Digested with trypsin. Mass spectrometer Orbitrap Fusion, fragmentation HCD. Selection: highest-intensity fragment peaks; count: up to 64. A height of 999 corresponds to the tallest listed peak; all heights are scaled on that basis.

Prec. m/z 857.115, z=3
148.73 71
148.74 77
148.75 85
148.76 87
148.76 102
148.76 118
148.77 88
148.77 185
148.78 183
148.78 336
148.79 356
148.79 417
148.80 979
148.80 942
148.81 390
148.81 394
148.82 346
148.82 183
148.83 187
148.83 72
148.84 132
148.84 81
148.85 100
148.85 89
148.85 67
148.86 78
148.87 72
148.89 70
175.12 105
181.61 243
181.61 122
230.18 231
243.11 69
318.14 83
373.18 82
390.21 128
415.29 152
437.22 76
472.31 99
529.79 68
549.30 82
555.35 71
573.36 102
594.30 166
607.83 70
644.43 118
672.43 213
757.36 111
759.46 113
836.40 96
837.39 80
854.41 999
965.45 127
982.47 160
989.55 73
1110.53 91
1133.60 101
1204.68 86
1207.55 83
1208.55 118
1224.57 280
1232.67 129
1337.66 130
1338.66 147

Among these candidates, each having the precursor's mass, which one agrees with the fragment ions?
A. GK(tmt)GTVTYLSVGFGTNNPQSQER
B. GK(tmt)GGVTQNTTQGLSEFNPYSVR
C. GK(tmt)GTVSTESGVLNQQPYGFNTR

C, which is GK(tmt)GTVSTESGVLNQQPYGFNTR. Matching b and y ions: 6 for A, 3 for B and 17 for C.

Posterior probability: 0.99
Annotated peaks: 854.41 [y7]; 1224.57 [y10]; 672.43 [b5]; 594.30 [y5]; 982.47 [y8]; 415.29 [b2]; 1338.66 [y11 13C]; 1337.66 [y11]; 1232.67 [b11]; 390.21 [y3]; 965.45 [y8-NH3]; 644.43 [a5]; 1208.55 [y10-NH3 13C]; 759.46 [b6]; 757.36 [y6]; 175.12 [y1]; 573.36 [b4]; 1133.60 [b10]; 472.31 [b3]; 836.40 [y7-H2O]; 1110.53 [y9]; 1204.68 [a11]; 1207.55 [y10-NH3]; 318.14 [internal-PYG]; 373.18 [y3-NH3]; 837.39 [y7-NH3]; 989.55 [b8]; 555.35 [b4-H2O]; 607.83 [b11-H2O(2+)]; 529.79 [b9-H2O(2+)]